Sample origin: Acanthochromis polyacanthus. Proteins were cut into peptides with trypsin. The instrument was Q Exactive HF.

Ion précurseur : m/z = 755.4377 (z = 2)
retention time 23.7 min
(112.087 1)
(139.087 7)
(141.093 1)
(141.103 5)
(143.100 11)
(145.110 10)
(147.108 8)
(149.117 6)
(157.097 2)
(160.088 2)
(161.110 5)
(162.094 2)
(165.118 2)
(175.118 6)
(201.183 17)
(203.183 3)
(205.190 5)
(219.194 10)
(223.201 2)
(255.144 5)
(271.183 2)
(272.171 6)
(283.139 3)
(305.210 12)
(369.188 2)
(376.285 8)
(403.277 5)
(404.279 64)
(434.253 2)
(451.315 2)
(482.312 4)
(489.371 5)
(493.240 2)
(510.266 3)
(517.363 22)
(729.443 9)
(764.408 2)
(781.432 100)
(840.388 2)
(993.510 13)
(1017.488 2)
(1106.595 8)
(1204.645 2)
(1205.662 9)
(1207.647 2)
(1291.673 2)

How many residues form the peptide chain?
A total of 11 residues.

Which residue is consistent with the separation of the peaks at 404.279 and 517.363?
Between the peaks lies a gap of 113.084, matching leucine or isoleucine (L/I), for which the residue mass is 113.084.

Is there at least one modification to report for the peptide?
Yes, it is modified: an iTRAQ 8-plex tag on the N-terminus.

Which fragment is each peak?
y1+ 175.118 | y2+ 272.171 | y7+ 781.432 | y9+ 993.510 | y10+ 1106.595 | b1+ 404.279 | b2+ 517.363 | b4+ 729.443 | y2-NH3+ 255.144 | y3-NH3+ 369.188 | y7-NH3+ 764.408 | a1+ 376.285 | a2+ 489.371 | int. PGQ 283.139 | int. PGQIN 510.266 | immonium R-NH3 112.087 | tag ion 305.210

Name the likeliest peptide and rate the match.
[iTRAQ8plex]-VIPDPGQINPR
Conf.: 99%
Lower-ranked matches: none

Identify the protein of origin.
Calcium-transporting ATPase (A0A3Q1EGS4), residues 501 to 511.

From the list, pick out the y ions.
y1, y2, y7, y9 and y10.

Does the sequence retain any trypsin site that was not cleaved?
None were missed.